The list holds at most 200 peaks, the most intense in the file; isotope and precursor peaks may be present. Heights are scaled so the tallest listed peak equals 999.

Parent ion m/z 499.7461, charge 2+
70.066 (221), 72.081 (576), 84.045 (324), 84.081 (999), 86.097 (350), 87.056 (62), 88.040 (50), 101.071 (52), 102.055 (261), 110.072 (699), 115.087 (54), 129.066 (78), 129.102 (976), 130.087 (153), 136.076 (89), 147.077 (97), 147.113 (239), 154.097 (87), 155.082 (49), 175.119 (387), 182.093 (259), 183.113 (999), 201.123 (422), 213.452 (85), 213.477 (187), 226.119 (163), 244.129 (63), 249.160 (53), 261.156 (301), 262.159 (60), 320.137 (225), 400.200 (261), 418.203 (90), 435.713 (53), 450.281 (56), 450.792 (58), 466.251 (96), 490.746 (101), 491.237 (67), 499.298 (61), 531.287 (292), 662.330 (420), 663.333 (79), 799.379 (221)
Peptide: QAHMLNER (fair, 80%); QAHMDQLR (speculative, 20%)
Different peptides fit this precursor.
Measured neutral mass: 997.478 Da
Fragment matches (top candidate): y1 at 175.119; y3 at 418.203; y4 at 531.287; y5 at 662.330; y6 at 799.379; y6^2 at 400.200; y7^2 at 435.713; b2-18 at 182.093; b3-17 at 320.137; a1 at 101.071; precursor-18^2 at 490.746; precursor-17^2 at 491.237; immonium E-18 at 84.045; immonium L/I at 86.097; immonium N at 87.056; immonium E at 102.055; immonium H at 110.072; y5 isotope at 663.333

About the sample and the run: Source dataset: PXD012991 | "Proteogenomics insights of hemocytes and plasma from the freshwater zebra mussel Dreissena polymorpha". Taxonomy: Dreissena polymorpha. The digesting enzyme was trypsin. MS/MS acquired on Q Exactive.